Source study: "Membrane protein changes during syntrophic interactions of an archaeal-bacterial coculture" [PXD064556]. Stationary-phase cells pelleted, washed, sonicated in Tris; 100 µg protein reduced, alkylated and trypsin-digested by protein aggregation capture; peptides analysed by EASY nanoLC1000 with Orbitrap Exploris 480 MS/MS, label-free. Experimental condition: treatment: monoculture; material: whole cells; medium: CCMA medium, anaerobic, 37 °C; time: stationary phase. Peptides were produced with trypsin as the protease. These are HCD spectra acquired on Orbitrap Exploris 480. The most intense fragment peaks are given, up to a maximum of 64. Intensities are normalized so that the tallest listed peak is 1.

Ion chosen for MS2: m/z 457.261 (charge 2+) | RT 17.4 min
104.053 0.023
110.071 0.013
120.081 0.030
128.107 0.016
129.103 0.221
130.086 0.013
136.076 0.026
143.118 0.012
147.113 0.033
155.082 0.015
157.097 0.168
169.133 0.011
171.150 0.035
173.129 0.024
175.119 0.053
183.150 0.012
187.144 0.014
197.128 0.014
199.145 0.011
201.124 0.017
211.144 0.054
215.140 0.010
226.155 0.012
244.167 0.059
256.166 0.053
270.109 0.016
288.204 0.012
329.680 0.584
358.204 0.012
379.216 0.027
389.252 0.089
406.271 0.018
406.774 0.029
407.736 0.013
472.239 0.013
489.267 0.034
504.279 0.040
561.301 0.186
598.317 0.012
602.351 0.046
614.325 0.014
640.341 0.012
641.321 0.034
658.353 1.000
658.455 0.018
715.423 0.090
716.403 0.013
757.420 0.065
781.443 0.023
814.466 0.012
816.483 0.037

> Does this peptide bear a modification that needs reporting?
Nope.

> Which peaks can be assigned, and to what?
175.119 → y1
288.204 → y2
389.252 → y3
504.279 → y4
561.301 → y5
658.353 → y6
329.680 → y6²⁺
757.420 → y7
379.216 → y7²⁺
157.097 → b2
256.166 → b3
640.341 → y6-H2O
641.321 → y6-NH3
129.103 → a2
155.082 → int(PG)
169.133 → int(VP-CO)
171.150 → int(VV-CO)
187.144 → int(TL-CO)
197.128 → int(VP)
199.145 → int(VV)
215.140 → int(TL)
270.109 → int(PGD)

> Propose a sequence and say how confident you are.
1) GVVPGDTLR (99%)